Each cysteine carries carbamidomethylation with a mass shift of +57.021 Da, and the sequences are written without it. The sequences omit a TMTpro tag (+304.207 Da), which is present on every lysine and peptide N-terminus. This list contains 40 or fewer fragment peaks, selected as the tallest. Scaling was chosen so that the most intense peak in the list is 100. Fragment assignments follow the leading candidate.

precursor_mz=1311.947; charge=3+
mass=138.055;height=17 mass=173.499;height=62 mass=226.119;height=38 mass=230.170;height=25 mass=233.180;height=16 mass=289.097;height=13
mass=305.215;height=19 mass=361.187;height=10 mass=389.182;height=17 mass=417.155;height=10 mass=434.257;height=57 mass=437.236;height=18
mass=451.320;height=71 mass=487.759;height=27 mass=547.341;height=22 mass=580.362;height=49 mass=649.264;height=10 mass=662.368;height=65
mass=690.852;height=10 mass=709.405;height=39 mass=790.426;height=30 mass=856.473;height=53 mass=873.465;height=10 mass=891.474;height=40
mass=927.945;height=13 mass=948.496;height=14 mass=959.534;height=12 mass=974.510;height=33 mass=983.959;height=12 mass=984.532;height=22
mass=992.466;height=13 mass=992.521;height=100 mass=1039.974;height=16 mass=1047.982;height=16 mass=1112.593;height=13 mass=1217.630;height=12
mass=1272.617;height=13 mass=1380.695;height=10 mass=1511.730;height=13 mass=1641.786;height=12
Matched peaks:
992.521	b6
451.320	y1
662.368	b3
434.257	b1
856.473	y4
580.362	y2
891.474	b5
709.405	y3
226.119	PQ internal
974.510	b6-H2O
790.426	b4
984.532	y5
547.341	b2
305.215	tag ion
389.182	PQY internal
289.097	QC internal
1511.730	b10
1112.593	y6
1272.617	y7
1217.630	b8
649.264	PQYME internal
1380.695	b9
873.465	b5-H2O
417.155	QCQ internal
Proposed sequence: ELDQTTPQYMENM[Oxidation]EQVFEQCQQFEEK
Conf.: 75%
Also possible: ELDQTTPQYM[Oxidation]ENMEQVFEQCQQFEEK [25%]
Too few site-determining ions to place the modification firmly.
Protein: Protein kinase C and casein kinase substrate in neurons 2 protein (Pacsin2, Q9QY17)
Residues: 214-239
Taxon: Rattus norvegicus

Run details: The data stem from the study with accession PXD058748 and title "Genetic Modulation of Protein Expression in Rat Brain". The specimen is from Rattus norvegicus. Conditions of this sample: material: whole brain. Protease: trypsin. Mass spectrometer Orbitrap Fusion, fragmentation HCD.